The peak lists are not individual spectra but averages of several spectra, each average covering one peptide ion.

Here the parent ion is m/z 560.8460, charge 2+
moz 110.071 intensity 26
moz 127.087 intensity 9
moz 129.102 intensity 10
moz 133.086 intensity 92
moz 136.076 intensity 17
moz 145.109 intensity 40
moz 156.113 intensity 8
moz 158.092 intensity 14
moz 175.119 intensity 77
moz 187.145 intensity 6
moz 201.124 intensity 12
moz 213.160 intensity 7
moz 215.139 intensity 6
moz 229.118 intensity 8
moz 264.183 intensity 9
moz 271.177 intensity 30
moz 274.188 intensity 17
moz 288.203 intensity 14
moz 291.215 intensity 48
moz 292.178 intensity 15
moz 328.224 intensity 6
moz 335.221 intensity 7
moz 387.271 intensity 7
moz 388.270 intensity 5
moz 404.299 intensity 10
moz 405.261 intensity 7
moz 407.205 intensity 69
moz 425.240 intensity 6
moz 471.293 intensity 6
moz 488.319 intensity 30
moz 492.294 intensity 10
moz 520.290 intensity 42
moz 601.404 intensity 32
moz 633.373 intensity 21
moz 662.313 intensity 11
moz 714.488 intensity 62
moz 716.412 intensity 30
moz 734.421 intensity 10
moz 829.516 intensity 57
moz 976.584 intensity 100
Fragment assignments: 175.119 y1 +R, 288.203 y2 +L, 387.271 y3 +V, 488.319 y4 +T, 601.404 y5 +I, 714.488 y6 +L, 829.516 y7 +D, 292.178 b1 +[iTRAQ4plex]-F, 407.205 b2 +D, 520.290 b3 +L, 633.373 b4 +I, 734.421 b5 +T, 158.092 y1-NH3, 271.177 y2-NH3, 471.293 y4-NH3, 716.412 b5-H2O, 264.183 a1, 492.294 a3, 187.145 internal-IT-CO, 201.124 internal-TV, 213.160 internal-VL, 215.139 internal-IT, 229.118 internal-DL, 328.224 internal-LIT, 145.109 whole tag
Top hit: [iTRAQ4plex]-FDLITVLR
Confidence: 99%
Modifications: an iTRAQ 4-plex tag on the N-terminus; Chemical formula: C50[13C]3H89N12[15N]O13; Calculated monoisotopic mass: 1119.6774 Da

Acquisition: Biological source: Plasmodium falciparum. Acquired with HCD fragmentation.